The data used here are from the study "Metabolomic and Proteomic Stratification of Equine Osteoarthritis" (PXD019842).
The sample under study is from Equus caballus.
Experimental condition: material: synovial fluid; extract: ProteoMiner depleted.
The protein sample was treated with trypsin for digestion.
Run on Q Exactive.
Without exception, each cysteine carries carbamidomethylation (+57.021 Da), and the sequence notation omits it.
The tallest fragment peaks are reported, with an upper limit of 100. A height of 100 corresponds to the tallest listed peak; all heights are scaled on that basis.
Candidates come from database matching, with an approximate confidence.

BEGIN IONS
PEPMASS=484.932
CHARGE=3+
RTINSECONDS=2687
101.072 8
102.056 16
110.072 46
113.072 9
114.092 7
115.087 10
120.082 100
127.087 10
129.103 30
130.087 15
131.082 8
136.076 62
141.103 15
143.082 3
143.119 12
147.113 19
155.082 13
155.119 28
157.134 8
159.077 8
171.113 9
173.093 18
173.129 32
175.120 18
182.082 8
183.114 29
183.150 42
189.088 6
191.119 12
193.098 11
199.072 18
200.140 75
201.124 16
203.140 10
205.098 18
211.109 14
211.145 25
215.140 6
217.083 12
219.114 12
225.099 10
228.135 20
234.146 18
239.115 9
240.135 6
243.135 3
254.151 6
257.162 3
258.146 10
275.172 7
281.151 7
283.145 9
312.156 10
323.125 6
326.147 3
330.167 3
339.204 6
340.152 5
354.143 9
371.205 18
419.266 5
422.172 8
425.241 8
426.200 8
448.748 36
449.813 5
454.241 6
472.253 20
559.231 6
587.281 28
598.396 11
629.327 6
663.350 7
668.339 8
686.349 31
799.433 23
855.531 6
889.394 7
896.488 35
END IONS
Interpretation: NLESLPLVDTHSK (confidence 99%)
Mods: none
Calculated monoisotopic mass: 1451.7620 Da
Share of listed intensity explained: 41%
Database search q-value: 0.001
Neutral mass: 1451.774 Da
Interpreted peaks: 102.056 [Imm-E], 110.072 [Imm-H], 129.103 [y1-H2O], 130.087 [y1-NH3], 147.113 [y1], 200.140 [a2], 211.109 [b2-NH3], 228.135 [b2], 234.146 [y2], 312.156 [internal-LES-H2O], 326.147 [internal-THS], 330.167 [internal-LES], 340.152 [b3-NH3], 354.143 [internal-DTH], 371.205 [y3], 425.241 [internal-PLVD], 426.200 [b4-H2O], 448.748 [y8²⁺], 454.241 [y4-H2O], 472.253 [y4], 587.281 [y5], 663.350 [internal-PLVDTH], 668.339 [y6-H2O], 686.349 [y6], 799.433 [y7], 896.488 [y8]